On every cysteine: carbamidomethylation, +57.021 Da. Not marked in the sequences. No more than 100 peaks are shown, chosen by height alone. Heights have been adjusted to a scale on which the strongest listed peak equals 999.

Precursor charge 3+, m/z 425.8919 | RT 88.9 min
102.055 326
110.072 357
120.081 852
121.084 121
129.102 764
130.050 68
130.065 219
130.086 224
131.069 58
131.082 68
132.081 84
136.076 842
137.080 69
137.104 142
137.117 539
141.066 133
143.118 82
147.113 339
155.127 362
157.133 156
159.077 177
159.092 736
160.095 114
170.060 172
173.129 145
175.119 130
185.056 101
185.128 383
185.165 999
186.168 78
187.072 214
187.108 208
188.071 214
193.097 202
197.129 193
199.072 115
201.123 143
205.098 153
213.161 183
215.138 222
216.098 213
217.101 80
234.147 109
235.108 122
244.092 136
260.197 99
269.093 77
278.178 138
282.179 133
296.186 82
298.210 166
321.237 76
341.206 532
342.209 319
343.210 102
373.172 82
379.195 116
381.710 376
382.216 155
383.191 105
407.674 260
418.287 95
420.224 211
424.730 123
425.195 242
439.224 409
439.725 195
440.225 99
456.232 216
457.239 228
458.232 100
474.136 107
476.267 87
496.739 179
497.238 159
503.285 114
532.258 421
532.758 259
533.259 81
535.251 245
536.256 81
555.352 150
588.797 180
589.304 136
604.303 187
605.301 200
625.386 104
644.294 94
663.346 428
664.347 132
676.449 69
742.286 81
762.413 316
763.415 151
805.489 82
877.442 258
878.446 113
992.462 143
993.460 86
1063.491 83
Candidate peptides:
- VIADN(deam)VKDWSK [0.99]
Modifications: deamidation on N5
Calculated mass: 1274.6507 Da
Explained intensity: 40%
Bond coverage: 10 of 10
From protein: Triosephosphate isomerase (TPI1, P60174)
Taxon: Homo sapiens
Stretches of unproven order: none
Fragment matches:
mz,ion
147.113,y1 +K
234.147,y2 +S
420.224,y3 +W
535.251,y4 +D
663.346,y5 +K
762.413,y6 +V
381.710,y6++
877.442,y7 +N(deam)
439.224,y7++
992.462,y8 +D
496.739,y8++
532.258,y9++ +A
588.797,y10++ +I
213.161,b2 +VI
129.102,y1-H2O
130.086,y1-NH3
185.165,a2
159.092,W immonium
160.095,W immonium isotope
186.168,a2 isotope
382.216,y6++ isotope
439.725,y7++ isotope
440.225,y7++ 2nd isotope
497.238,y8++ isotope
532.758,y9++ isotope
533.259,y9++ 2nd isotope
536.256,y4 isotope
589.304,y10++ isotope
664.347,y5 isotope
763.415,y6 isotope
878.446,y7 isotope
993.460,y8 isotope

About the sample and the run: Sample origin: Homo sapiens. Enzyme used for proteolysis: trypsin. The peptide ions were fragmented by HCD.